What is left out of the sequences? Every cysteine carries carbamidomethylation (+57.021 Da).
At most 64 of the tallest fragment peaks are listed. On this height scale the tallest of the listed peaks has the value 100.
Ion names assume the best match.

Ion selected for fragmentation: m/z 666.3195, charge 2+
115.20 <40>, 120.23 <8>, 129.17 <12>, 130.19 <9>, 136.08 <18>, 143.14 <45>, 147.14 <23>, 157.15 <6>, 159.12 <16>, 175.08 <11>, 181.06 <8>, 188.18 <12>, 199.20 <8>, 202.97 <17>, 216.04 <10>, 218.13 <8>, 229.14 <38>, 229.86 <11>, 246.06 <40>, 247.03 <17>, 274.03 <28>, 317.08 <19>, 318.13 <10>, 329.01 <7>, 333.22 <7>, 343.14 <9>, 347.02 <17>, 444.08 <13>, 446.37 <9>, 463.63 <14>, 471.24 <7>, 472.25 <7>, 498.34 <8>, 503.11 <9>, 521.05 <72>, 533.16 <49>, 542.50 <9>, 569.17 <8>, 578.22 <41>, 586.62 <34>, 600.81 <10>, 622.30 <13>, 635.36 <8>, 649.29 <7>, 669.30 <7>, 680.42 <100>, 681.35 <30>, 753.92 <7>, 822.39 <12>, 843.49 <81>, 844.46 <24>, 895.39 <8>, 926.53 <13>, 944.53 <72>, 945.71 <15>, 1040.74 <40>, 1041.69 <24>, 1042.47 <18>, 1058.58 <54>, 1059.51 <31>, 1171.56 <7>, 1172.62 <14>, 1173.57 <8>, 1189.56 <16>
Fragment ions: [(147.14, "y1 +K"), (446.37, "y4 +EGL"), (533.16, "y5 +S"), (680.42, "y6 +F"), (843.49, "y7 +Y"), (944.53, "y8 +T"), (1058.58, "y9 +N"), (1189.56, "y10 +M"), (143.14, "b2 +AA"), (274.03, "b3 +M"), (129.17, "y1-H2O"), (926.53, "y8-H2O"), (1171.56, "y10-H2O"), (1172.62, "y10-NH3"), (471.24, "b5-H2O"), (472.25, "b5-NH3"), (635.36, "b6-NH3"), (115.20, "a2"), (246.06, "a3"), (120.23, "imm F"), (136.08, "imm Y"), (681.35, "y6 isotope"), (844.46, "y7 isotope"), (945.71, "y8 isotope"), (1059.51, "y9 isotope"), (1173.57, "y10-NH3 isotope")]
Sequence: AAMNTYFSEGLK (99%)
Modified residues: none | Monoisotopic mass: 1330.6227 Da | Share of listed intensity explained: 56% | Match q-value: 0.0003 | Measured neutral mass: 1330.624 Da | Residues whose order the peaks leave open: E9-L11

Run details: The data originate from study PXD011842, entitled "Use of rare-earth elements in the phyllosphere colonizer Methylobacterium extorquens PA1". Species: Methylorubrum extorquens PA1. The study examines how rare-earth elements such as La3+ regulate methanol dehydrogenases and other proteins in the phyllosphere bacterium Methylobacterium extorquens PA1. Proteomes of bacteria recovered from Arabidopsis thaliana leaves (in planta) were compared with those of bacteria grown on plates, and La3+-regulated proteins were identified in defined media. Recorded for this sample: strain: PA1; material: bacterial cells. Protease: trypsin. Instrument: Orbitrap Fusion; fragmentation: HCD. Expect fragment mass errors of up to 0.5 m/z.